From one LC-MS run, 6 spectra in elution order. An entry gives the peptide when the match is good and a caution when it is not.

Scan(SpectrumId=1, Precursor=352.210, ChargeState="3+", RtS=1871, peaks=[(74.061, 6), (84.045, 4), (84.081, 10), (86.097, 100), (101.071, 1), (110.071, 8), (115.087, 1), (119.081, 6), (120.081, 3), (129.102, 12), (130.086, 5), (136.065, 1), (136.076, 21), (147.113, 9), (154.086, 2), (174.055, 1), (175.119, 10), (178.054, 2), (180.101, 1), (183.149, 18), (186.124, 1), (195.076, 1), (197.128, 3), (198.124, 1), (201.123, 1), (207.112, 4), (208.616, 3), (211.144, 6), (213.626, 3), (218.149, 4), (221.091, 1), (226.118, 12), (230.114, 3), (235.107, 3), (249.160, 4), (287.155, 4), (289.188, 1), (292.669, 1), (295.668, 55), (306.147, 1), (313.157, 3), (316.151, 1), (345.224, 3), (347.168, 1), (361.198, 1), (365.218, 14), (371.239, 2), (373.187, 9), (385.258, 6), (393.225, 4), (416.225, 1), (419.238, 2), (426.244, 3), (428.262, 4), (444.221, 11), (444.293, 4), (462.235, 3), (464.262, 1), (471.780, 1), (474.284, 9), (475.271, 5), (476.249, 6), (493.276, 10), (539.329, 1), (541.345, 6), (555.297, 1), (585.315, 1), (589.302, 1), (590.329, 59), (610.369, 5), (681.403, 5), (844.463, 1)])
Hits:
#1 PIYAALHAAK: probable, 85%
Protein: 1-deoxy-D-xylulose-5-phosphate synthase (dxs, A0A9R0NV05)
Order not shown by the fragments: P1-I2
Fragment annotation: 74.061 [y1(2+)], 84.081 [K-NH3 immonium], 86.097 [L/I immonium], 110.071 [H immonium], 129.102 [y1-H2O], 130.086 [y1-NH3], 136.076 [Y immonium], 147.113 [y1], 183.149 [a2], 201.123 [y2-NH3], 211.144 [b2], 213.626 [y4(2+)], 218.149 [y2], 289.188 [y3], 393.225 [int(AALH)], 419.238 [b8(2+)], 426.244 [y4], 539.329 [y5], 610.369 [y6], 681.403 [y7], 844.463 [y8]

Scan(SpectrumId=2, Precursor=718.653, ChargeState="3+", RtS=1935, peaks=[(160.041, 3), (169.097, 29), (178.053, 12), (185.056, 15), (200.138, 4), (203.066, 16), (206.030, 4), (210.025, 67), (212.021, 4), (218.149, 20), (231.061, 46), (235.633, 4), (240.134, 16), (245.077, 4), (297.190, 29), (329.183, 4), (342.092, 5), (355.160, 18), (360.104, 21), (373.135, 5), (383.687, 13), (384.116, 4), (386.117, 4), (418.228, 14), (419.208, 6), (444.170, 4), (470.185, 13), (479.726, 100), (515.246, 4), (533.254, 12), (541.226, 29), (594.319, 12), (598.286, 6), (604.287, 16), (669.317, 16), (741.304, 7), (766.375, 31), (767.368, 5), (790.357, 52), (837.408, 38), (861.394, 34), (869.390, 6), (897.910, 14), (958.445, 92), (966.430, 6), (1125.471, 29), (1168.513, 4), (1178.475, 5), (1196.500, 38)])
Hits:
#1 DDEPAKPAEGDAPAADADAEKA: probable, 90%
Protein: Polyribonucleotide nucleotidyltransferase (pnp, A0A9R0UBP2)
Order not shown by the fragments: P4-D11, A15-D16, A19-E20, K21-A22
Fragment annotation: 169.097 [int(PA)], 200.138 [y2-H2O], 203.066 [a2], 218.149 [y2], 231.061 [b2], 240.134 [int(APA)], 245.077 [int(DE)], 297.190 [int(PAK)], 329.183 [y3-H2O], 342.092 [b3-H2O], 355.160 [int(PAEG)], 360.104 [b3], 373.135 [int(AEGD)], 418.228 [y4], 470.185 [int(PAEGD)], 479.726 [y10(2+)], 515.246 [y11(2+)], 533.254 [y5], 541.226 [int(PAEGDA)], 594.319 [int(PAKPAE)], 604.287 [y6], 790.357 [y8], 861.394 [y9], 958.445 [y10], 1125.471 [b11], 1168.513 [a12], 1196.500 [b12]

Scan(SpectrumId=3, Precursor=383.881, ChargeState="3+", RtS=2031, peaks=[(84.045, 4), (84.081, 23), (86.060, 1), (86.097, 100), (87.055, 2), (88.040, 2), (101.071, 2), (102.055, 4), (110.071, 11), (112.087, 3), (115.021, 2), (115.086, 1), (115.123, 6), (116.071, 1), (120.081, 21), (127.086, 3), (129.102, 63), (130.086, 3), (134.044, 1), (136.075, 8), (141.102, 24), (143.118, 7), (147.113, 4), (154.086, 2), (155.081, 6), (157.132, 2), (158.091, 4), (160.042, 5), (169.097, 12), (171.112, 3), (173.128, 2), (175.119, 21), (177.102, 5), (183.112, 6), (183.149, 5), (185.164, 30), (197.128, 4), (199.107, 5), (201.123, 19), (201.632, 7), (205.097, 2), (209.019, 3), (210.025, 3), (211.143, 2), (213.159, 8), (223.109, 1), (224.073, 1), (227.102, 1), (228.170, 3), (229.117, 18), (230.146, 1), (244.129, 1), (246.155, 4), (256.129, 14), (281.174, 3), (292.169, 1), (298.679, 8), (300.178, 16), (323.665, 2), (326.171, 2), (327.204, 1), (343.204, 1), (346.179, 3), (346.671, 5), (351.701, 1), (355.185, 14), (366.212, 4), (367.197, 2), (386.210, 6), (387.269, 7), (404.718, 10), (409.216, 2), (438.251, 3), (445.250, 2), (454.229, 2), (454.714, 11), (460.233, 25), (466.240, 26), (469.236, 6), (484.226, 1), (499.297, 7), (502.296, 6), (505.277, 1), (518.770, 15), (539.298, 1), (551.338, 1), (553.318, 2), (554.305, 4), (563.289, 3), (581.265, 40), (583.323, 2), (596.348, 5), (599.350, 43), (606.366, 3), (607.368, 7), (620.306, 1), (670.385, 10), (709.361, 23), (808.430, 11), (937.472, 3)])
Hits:
#1 IVEVKDGYAR: secure, 99%
Protein: Large ribosomal subunit protein bL9 (rplI, A0A9R0P9W5)
Order not shown by the fragments: none
Fragment annotation: 84.045 [E-H2O immonium], 84.081 [K-NH3 immonium], 86.097 [L/I immonium], 88.040 [D immonium], 102.055 [E immonium], 112.087 [R-NH3 immonium], 136.075 [Y immonium], 158.091 [y1-NH3], 175.119 [y1], 185.164 [a2], 201.123 [int(VE-CO)], 213.159 [b2], 228.170 [int(VK)], 229.117 [int(VE)], 244.129 [int(KD)], 246.155 [y2], 346.179 [y6-H2O(2+)], 346.671 [y6-NH3(2+)], 355.185 [y6(2+)], 404.718 [y7(2+)], 409.216 [y3], 460.233 [y8-H2O(2+)], 466.240 [y4], 469.236 [y8(2+)], 518.770 [y9(2+)], 581.265 [y5], 709.361 [y6], 808.430 [y7], 937.472 [y8]

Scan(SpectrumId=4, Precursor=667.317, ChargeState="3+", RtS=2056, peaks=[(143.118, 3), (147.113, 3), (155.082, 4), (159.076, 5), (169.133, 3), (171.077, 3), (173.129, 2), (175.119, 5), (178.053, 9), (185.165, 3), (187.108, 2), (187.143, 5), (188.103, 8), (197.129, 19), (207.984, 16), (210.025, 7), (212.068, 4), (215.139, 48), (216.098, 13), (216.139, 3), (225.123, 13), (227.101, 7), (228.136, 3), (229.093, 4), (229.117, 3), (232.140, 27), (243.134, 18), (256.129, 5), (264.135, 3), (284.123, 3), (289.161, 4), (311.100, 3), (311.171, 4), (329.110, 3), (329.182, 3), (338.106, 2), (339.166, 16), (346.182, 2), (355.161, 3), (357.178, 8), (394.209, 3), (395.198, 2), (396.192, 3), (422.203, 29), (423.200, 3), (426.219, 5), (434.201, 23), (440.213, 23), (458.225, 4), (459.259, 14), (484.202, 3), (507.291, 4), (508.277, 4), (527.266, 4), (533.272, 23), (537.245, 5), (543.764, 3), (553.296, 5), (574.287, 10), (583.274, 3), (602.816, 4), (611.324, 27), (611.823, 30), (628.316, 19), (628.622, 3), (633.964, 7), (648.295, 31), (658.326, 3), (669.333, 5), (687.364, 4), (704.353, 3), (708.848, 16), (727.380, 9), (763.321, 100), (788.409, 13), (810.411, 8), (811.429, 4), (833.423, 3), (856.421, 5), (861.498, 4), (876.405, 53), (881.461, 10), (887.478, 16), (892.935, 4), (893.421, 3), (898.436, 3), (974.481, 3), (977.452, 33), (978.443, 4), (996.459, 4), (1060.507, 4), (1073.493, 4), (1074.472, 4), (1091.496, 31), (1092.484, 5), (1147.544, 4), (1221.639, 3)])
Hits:
#1 VPEGAEPTASGFEVTTHGGR via the M+1 peak: probable, 90%
Protein: Imidazole glycerol phosphate synthase subunit HisF (hisF, A0A9R0U7M2)
Order not shown by the fragments: E3-E6, P7-A9
Fragment annotation: 169.133 [a2], 175.119 [y1], 197.129 [b2], 232.140 [y2], 264.135 [y5(2+)], 289.161 [y3], 426.219 [y4], 527.266 [y5], 574.287 [y11(2+)], 583.274 [b6], 628.316 [y6], 633.964 [y19(3+)], 708.848 [y14(2+)], 727.380 [y7], 856.421 [y8], 893.421 [y18-NH3(2+)], 978.443 [b11-H2O], 996.459 [b11], 1060.507 [y10], 1147.544 [y11]

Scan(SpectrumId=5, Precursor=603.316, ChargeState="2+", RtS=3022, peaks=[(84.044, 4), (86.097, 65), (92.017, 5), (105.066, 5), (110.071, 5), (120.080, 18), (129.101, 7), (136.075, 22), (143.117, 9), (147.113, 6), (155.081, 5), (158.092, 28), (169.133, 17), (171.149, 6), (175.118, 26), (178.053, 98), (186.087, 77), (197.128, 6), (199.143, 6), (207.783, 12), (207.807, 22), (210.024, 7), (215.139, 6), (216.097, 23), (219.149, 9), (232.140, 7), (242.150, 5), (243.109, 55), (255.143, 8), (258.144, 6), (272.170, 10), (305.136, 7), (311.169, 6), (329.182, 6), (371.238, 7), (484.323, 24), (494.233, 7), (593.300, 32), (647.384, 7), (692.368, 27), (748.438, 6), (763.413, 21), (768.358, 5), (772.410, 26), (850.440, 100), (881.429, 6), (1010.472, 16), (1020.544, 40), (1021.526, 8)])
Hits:
#1 NAGISAVVFD[Carbamidomethyl]R: favoured, 75%
Fragment annotation: 86.097 [L/I immonium], 120.080 [F immonium], 158.092 [a2], 171.149 [int(VV-CO)], 175.118 [y1], 186.087 [b2], 199.143 [int(VV)], 242.150 [int(AGI)], 243.109 [b3], 258.144 [int(GIS)], 329.182 [int(AGIS)], 494.233 [y3], 593.300 [y4], 692.368 [y5], 763.413 [y6], 850.440 [y7], 1020.544 [y9]

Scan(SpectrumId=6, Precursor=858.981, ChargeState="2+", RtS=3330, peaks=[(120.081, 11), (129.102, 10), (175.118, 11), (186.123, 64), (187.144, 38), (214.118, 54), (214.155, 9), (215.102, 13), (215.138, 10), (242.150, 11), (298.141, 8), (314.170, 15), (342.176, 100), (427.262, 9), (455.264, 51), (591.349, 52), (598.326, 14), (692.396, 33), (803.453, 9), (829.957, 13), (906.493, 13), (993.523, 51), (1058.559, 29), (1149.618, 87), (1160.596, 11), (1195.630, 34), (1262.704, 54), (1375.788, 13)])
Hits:
#1 [Carbamidomethyl]-GVQILGVSVDTPFSLK: favoured, 70%
Fragment annotation: 120.081 [F immonium], 129.102 [y1-H2O], 186.123 [a2], 214.118 [b2], 214.155 [int(QI-CO)], 215.102 [int(VD)], 242.150 [int(QI)], 342.176 [b3], 455.264 [b4], 591.349 [y5], 692.396 [y6], 906.493 [y8], 993.523 [y9], 1149.618 [y11], 1262.704 [y12], 1375.788 [y13]

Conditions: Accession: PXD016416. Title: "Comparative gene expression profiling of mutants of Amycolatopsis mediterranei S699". Organism of origin: Amycolatopsis mediterranei S699. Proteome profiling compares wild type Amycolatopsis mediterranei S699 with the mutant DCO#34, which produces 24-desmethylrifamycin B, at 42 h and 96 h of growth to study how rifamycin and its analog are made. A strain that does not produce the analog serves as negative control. Sample conditions: material: cells. The sample was digested using trypsin. Run on Q Exactive.